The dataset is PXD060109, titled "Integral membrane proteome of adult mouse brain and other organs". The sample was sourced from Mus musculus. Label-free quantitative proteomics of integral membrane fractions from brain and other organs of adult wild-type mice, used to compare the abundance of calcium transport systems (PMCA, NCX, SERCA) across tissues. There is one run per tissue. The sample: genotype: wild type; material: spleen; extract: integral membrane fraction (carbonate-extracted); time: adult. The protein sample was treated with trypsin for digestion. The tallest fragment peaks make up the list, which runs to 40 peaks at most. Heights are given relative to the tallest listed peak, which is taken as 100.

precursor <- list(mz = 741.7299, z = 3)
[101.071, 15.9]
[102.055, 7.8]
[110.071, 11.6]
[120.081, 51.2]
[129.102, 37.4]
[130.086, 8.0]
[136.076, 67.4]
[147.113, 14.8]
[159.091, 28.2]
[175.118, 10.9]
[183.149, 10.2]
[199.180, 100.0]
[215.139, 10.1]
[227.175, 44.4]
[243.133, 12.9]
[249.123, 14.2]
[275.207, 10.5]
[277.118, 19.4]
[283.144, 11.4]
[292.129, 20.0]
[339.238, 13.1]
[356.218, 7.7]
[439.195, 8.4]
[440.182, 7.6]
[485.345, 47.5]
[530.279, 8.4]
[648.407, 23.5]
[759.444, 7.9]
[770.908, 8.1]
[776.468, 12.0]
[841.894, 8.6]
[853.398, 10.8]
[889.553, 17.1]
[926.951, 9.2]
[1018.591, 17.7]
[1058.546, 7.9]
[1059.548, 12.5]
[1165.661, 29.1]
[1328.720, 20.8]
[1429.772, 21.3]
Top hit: LLEFYQTYFEIQYPLKK
Confidence: confident
Could also be: none in contention
Modified residues: none
Elemental formula: C110H159N21O28
Monoisotopic mass: 2222.1663 Da
Explained intensity: 84%
Bond coverage: 12 of 16
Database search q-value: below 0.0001
Taxon: Mus musculus
Annotated peaks:
101.07	Q immonium
102.06	E immonium
120.08	F immonium
129.10	y1-18
130.09	y1-17
136.08	Y immonium
147.11	y1
199.18	a2
215.14	LE-28 internal
227.18	b2
243.13	LE internal
249.12	EF-28 internal
275.21	y2
277.12	EF internal
292.13	YQ internal
339.24	PLK internal
356.22	b3
439.20	FYQ internal
440.18	EFY internal
485.35	y4
648.41	y5
759.44	y6-17
770.91	y12-17(2+)
776.47	y6
889.55	y7
1018.59	y8
1165.66	y9
1328.72	y10
1429.77	y11